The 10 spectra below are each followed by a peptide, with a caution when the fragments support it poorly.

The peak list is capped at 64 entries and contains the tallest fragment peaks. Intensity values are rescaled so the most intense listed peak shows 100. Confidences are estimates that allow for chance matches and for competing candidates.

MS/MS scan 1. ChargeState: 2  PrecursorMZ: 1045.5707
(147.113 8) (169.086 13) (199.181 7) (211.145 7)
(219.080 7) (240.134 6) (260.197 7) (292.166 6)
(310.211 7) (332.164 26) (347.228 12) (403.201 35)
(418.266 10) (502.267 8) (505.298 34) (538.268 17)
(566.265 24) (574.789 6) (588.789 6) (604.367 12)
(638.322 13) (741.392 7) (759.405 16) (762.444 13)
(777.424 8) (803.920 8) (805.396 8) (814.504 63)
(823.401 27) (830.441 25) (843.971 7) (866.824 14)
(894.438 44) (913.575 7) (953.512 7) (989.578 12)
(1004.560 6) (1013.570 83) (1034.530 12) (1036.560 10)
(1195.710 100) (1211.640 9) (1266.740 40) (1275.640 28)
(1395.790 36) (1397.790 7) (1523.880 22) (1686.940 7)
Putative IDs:
* ALM(ox)AYKEAPANVPLVSASIK with an M+1 precursor (confidence 99%)
Modifications: oxidation on M3
Molecular formula: C94H157N23O28S
Monoisotopic mass: 2088.1289 Da
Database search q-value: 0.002
Fragment matches: 147.113 (y1) | 260.197 (y2) | 347.228 (y3) | 418.266 (y4) | 505.298 (y5) | 604.367 (y6) | 814.504 (y8) | 913.575 (y9) | 1195.710 (y12) | 1266.740 (y13) | 1395.790 (y14) | 1523.880 (y15) | 762.444 (y15²⁺) | 1686.940 (y16) | 843.971 (y16²⁺) | 332.164 (b3) | 403.201 (b4) | 566.265 (b5) | 823.401 (b7) | 894.438 (b8) | 588.789 (b11²⁺) | 1275.640 (b12) | 638.322 (b12²⁺) | 502.267 (b5-CH4SO) | 759.405 (b7-CH4SO) | 805.396 (b7-H2O) | 830.441 (b8-CH4SO) | 1211.640 (b12-CH4SO) | 538.268 (a5) | 1036.560 (parent-NH3²⁺) | 211.145 (internal PL) | 219.080 (internal M(ox)A) | 240.134 (internal APA) | 292.166 (internal YK) | 310.211 (internal VPL)

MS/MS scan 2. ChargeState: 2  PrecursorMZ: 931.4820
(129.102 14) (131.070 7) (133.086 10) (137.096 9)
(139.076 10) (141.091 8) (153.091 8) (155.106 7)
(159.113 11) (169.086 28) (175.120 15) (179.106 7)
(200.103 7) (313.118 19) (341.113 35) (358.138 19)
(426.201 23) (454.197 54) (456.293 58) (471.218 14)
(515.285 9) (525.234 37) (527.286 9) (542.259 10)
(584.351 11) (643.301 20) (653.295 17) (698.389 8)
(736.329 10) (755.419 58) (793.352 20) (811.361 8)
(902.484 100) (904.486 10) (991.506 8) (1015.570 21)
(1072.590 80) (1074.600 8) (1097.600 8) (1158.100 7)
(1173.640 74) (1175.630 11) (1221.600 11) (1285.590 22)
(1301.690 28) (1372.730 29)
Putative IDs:
* INMKAETGNFGNQPALR with an M+1 precursor (confidence 65%)
* none of these (confidence 35%)
Fragment matches: 175.120 (y1) | 456.293 (y4) | 584.351 (y5) | 698.389 (y6) | 755.419 (y7) | 902.484 (y8)

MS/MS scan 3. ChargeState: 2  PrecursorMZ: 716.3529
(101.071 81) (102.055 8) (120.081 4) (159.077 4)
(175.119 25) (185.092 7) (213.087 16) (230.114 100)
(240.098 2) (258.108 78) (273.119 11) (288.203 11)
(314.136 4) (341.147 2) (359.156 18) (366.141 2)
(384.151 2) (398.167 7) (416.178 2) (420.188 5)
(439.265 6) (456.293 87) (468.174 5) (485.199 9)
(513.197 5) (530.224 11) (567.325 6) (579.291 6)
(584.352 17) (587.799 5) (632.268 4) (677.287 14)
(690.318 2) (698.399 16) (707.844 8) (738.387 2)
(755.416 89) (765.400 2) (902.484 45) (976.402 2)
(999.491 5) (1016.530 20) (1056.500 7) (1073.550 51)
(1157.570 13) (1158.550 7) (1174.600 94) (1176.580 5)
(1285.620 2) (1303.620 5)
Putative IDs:
* (cam)-AETGNFGNQPALR (confidence 50%)
* AE(cam)TGNFGNQPALR (confidence 15%)
* none of these (confidence 35%)
Fragment matches, assuming the first: 175.119 (y1) | 288.203 (y2) | 456.293 (y4) | 584.352 (y5) | 698.399 (y6) | 755.416 (y7) | 902.484 (y8) | 1016.530 (y9) | 1073.550 (y10) | 1174.600 (y11) | 587.799 (y11²⁺) | 258.108 (b2) | 359.156 (b3) | 416.178 (b4) | 530.224 (b5) | 677.287 (b6) | 976.402 (b9) | 439.265 (y4-NH3) | 567.325 (y5-NH3) | 738.387 (y7-NH3) | 999.491 (y9-NH3) | 1157.570 (y11-NH3) | 579.291 (y11-NH3²⁺) | 1285.620 (y12-H2O) | 240.098 (b2-H2O) | 341.147 (b3-H2O) | 398.167 (b4-H2O) | 513.197 (b5-NH3) | 101.071 (a1) | 230.114 (a2) | 707.844 (parent-NH3²⁺) | 159.077 (internal TG) | 273.119 (internal TGN) | 420.188 (internal TGNF) | 102.055 (immonium E) | 120.081 (immonium F)

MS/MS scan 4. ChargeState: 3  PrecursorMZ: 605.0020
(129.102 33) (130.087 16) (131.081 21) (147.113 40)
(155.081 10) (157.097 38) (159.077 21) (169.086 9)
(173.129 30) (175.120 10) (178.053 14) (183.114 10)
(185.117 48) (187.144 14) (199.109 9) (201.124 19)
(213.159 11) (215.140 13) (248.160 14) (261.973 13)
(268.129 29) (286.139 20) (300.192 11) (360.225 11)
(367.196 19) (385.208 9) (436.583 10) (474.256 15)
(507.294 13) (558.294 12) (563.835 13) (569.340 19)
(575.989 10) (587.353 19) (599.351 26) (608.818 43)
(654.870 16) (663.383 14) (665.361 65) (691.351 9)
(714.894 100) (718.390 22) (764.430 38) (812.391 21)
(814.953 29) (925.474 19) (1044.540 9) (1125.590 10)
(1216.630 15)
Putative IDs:
* SPTVVITAQAVRN(deam)DNVK (confidence 75%)
* SPTVVITAQ(deam)AVRNDNVK (confidence 20%)
Fragment matches, assuming the first: 147.113 (y1) | 360.225 (y3) | 1044.540 (y9) | 558.294 (y10²⁺) | 1216.630 (y11) | 608.818 (y11²⁺) | 665.361 (y12²⁺) | 714.894 (y13²⁺) | 764.430 (y14²⁺) | 814.953 (y15²⁺) | 575.989 (y16³⁺) | 286.139 (b3) | 385.208 (b4) | 129.102 (y1-H2O) | 130.087 (y1-NH3) | 268.129 (b3-H2O) | 367.196 (b4-H2O) | 157.097 (a2) | 173.129 (internal TV-CO) | 183.114 (internal TV-H2O) | 187.144 (internal IT-CO) | 199.109 (internal PT) | 201.124 (internal TV) | 213.159 (internal VI) | 215.140 (internal IT) | 300.192 (internal TVV)

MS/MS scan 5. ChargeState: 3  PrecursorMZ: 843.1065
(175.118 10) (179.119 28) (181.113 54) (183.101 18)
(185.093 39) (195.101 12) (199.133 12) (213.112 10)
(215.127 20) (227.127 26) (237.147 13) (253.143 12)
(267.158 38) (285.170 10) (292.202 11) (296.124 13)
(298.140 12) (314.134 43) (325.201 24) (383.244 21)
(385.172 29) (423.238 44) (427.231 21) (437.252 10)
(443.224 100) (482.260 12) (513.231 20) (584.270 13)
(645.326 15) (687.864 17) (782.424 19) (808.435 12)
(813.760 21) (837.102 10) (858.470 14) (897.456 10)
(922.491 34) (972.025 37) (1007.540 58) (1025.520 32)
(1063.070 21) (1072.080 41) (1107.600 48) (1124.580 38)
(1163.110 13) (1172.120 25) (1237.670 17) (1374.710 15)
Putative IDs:
* SPEAQAVEVLQHLVQDTQQHIR with an M+1 precursor (confidence 99%)
Modifications: none
Molecular formula: C108H176N34O36
Monoisotopic mass: 2525.2986 Da
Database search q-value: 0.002
Fragment matches: 175.118 (y1) | 782.424 (y6) | 897.456 (y7) | 1025.520 (y8) | 1124.580 (y9) | 1237.670 (y10) | 1374.710 (y11) | 687.864 (y11²⁺) | 808.435 (y13²⁺) | 922.491 (y15²⁺) | 972.025 (y16²⁺) | 1007.540 (y17²⁺) | 813.760 (y21³⁺) | 185.093 (b2) | 314.134 (b3) | 385.172 (b4) | 513.231 (b5) | 584.270 (b6) | 645.326 (b12²⁺) | 1063.070 (y18-NH3²⁺) | 1163.110 (y20-NH3²⁺) | 296.124 (b3-H2O) | 837.102 (parent-NH3³⁺) | 298.140 (internal PEA)

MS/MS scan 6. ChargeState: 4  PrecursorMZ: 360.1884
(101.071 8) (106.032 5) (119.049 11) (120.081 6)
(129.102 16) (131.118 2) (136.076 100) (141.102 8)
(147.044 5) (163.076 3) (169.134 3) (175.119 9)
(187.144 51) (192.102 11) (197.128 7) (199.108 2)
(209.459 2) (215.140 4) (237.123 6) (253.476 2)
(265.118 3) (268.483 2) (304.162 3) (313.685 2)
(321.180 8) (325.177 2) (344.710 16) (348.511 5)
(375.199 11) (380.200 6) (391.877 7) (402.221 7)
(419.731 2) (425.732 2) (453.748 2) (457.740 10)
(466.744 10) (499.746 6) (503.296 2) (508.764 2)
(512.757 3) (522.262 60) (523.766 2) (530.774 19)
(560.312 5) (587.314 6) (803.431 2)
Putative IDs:
* YTIQEDKK(cam)AER (confidence 45%)
* YTIQEDK(cam)KAER (confidence 30%)
* none of these (confidence 25%)
Fragment matches, assuming the first: 175.119 (y1) | 304.162 (y2) | 375.199 (y3) | 560.312 (y4) | 344.710 (y5²⁺) | 803.431 (y6) | 402.221 (y6²⁺) | 268.483 (y6³⁺) | 466.744 (y7²⁺) | 530.774 (y8²⁺) | 587.314 (y9²⁺) | 391.877 (y9³⁺) | 265.118 (b2) | 457.740 (y7-H2O²⁺) | 522.262 (y8-NH3²⁺) | 523.766 (b8-NH3²⁺) | 237.123 (a2) | 187.144 (internal TI-CO) | 197.128 (internal TI-H2O) | 215.140 (internal TI) | 101.071 (immonium Q) | 136.076 (immonium Y)

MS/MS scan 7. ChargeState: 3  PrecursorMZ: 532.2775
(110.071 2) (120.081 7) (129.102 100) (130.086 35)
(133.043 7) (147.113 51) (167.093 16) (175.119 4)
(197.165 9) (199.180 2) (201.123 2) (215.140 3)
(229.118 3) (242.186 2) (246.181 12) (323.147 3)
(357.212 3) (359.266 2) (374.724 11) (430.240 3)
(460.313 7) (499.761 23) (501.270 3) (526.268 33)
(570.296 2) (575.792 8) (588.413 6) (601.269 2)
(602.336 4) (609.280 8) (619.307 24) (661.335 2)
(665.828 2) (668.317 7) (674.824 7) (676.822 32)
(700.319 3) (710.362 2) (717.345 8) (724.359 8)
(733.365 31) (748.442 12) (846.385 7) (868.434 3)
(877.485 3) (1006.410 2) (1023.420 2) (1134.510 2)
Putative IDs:
* KLDSGSEEC(cam)KTLVK with an M+1 precursor (confidence 99%)
Modifications: carbamidomethylation on C9
Molecular formula: C66H116N18O25S
Monoisotopic mass: 1592.8080 Da
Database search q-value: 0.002
Fragment matches: 147.113 (y1) | 246.181 (y2) | 359.266 (y3) | 460.313 (y4) | 588.413 (y5) | 748.442 (y6) | 374.724 (y6²⁺) | 877.485 (y7) | 575.792 (y10²⁺) | 619.307 (y11²⁺) | 676.822 (y12²⁺) | 733.365 (y13²⁺) | 242.186 (b2) | 357.212 (b3) | 501.270 (b5) | 717.345 (b7) | 846.385 (b8) | 1006.410 (b9) | 1134.510 (b10) | 674.824 (b12²⁺) | 724.359 (b13²⁺) | 129.102 (y1-H2O) | 130.086 (y1-NH3) | 430.240 (y7-H2O²⁺) | 700.319 (b7-NH3) | 609.280 (b11-H2O²⁺) | 526.268 (parent-NH3³⁺) | 201.123 (internal LD-CO) | 215.140 (internal TL) | 229.118 (internal LD) | 133.043 (immonium C(cam))

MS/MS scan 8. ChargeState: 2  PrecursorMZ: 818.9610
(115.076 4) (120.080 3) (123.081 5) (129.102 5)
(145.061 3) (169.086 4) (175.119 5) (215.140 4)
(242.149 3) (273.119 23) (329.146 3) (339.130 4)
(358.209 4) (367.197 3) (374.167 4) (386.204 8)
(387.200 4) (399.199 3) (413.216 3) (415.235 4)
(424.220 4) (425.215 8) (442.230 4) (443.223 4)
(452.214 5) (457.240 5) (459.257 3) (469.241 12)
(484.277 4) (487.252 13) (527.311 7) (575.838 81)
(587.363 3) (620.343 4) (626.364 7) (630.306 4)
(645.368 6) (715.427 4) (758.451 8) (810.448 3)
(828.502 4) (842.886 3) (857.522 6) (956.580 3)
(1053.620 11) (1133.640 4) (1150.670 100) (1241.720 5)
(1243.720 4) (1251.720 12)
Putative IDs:
* SGQLTPPQIQLK(cam)NR (confidence 70%)
* none of these (confidence 30%)
Fragment matches: 175.119 (y1) | 587.363 (y4) | 715.427 (y5) | 828.502 (y6) | 1053.620 (y8) | 527.311 (y8²⁺) | 1150.670 (y9) | 575.838 (y9²⁺) | 1251.720 (y10) | 626.364 (y10²⁺) | 145.061 (b2) | 273.119 (b3) | 386.204 (b4) | 487.252 (b5) | 1133.640 (y9-NH3) | 469.241 (b5-H2O) | 358.209 (a4) | 459.257 (a5) | 810.448 (parent-NH3²⁺) | 215.140 (internal LT) | 242.149 (internal QL) | 424.220 (internal TPPQ)

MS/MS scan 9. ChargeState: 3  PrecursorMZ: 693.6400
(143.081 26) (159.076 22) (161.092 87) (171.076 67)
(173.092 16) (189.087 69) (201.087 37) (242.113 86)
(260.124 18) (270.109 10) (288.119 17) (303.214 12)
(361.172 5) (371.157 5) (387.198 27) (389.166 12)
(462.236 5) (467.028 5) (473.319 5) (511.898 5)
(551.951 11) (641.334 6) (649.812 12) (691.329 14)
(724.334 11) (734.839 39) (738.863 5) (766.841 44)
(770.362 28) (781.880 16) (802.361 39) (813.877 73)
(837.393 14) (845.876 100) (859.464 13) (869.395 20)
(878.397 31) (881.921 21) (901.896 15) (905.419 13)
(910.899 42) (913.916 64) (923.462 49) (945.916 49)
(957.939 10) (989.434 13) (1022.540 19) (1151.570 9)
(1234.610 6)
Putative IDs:
* TSAESASMM(diox)EVSSEM(ox)GIRK (confidence 45%)
* TSAESASM(diox)MEVSSEM(ox)GIRK (confidence 40%)
Fragment matches, assuming the first: 303.214 (y2) | 473.319 (y4) | 923.462 (y8) | 462.236 (y8²⁺) | 1151.570 (y10) | 766.841 (y13²⁺) | 802.361 (y14²⁺) | 845.876 (y15²⁺) | 945.916 (y17²⁺) | 989.434 (y18²⁺) | 189.087 (b2) | 260.124 (b3) | 389.166 (b4) | 859.464 (y8-CH4SO) | 734.839 (y13-CH4SO²⁺) | 770.362 (y14-CH4SO²⁺) | 813.877 (y15-CH4SO²⁺) | 913.916 (y17-CH4SO²⁺) | 171.076 (b2-H2O) | 242.113 (b3-H2O) | 371.157 (b4-H2O) | 161.092 (a2) | 361.172 (a4) | 159.076 (internal SA) | 173.092 (internal AE-CO) | 201.087 (internal AE) | 270.109 (internal SAE-H2O) | 288.119 (internal SAE)

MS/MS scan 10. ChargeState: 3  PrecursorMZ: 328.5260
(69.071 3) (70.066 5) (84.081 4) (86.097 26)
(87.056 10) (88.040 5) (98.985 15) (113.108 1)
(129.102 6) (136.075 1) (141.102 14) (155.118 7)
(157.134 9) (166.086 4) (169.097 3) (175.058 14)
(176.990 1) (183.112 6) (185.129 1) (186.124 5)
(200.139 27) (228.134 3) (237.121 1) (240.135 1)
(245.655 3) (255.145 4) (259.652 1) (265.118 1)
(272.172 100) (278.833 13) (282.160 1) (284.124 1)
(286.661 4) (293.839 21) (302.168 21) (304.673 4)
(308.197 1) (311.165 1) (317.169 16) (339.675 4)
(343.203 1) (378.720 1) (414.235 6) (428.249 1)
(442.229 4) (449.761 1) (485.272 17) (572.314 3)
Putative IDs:
* NIAIK(cam)DPR (confidence 40%)
* NIAIKD(cam)PR (confidence 5%)
* none of these (confidence 55%)
Fragment matches, assuming the first: 272.172 (y2) | 572.314 (y4) | 286.661 (y4²⁺) | 343.203 (y5²⁺) | 378.720 (y6²⁺) | 228.134 (b2) | 255.145 (y2-NH3) | 87.056 (a1) | 200.139 (a2) | 157.134 (internal IA-CO) | 185.129 (internal IA) | 414.235 (internal IK(cam)D) | 485.272 (internal AIK(cam)D) | 70.066 (immonium P) | 86.097 (immonium L/I) | 88.040 (immonium D)

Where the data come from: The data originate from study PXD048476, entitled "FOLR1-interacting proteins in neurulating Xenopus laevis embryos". Origin (species): Xenopus laevis. Digestion was done with trypsin. Instrument for these spectra: Q Exactive.